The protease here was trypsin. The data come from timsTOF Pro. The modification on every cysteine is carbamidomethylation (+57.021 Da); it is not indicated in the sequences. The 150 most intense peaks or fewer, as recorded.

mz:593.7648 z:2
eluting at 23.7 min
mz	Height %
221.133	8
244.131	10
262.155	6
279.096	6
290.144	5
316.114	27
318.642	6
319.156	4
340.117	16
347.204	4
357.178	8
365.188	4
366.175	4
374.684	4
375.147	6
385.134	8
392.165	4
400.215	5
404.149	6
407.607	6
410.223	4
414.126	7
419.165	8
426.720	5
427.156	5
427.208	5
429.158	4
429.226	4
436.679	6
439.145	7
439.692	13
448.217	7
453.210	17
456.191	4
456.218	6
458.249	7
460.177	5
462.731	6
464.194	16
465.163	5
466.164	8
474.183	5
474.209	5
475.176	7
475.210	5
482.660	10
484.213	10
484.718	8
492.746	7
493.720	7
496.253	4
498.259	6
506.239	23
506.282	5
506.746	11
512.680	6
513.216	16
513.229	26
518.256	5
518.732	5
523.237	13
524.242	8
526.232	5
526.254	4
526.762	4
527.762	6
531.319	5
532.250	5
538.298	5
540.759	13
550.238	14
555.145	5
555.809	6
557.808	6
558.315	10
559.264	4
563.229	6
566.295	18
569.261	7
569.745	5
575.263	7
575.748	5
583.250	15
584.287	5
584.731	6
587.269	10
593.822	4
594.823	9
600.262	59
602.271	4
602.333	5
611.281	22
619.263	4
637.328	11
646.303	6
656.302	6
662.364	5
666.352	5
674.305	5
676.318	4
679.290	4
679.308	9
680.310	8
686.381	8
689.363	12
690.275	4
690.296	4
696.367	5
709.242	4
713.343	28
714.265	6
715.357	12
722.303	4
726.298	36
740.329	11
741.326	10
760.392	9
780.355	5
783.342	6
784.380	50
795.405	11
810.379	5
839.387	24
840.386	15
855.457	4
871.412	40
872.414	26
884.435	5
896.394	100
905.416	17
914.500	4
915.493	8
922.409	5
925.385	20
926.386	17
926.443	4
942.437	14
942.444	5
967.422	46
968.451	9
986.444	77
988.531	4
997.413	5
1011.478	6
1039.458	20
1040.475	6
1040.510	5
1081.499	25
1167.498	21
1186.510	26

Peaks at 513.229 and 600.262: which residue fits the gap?
A difference of 87.033 is observed; it matches serine (S), residue mass 87.032.

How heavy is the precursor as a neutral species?
Neutral mass: 1185.515 Da; formula: (m/z − 1.00728) × 2.

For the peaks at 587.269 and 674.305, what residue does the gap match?
Spacing 87.036 -> serine (S), residue mass 87.032.

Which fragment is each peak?
513.229 y4, 600.262 y5 +S, 713.343 y6 +L, 357.178 y6^2, 784.380 y7 +A, 871.412 y8 +S, 986.444 y9 +D, 493.720 y9^2, 316.114 b3 +AED, 474.183 b5 +SA, 587.269 b6 +L, 674.305 b7 +S, 1039.458 b10 +HDL, 427.208 y8-18^2, 968.451 y9-18, 385.134 b4-18, 569.261 b6-18, 646.303 a7, 1011.478 a10, 366.175 internal-HDL, 453.210 internal-LSHD, 872.414 y8 isotope

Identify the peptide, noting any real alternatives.
AEDSALSHDLE [0.99]

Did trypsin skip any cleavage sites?
Count: 0.

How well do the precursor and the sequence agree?
The theoretical value, m/z 593.7648, yields a relative error of +0.1 ppm.

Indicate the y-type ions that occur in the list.
y4, y5, y6, y7, y8 and y9.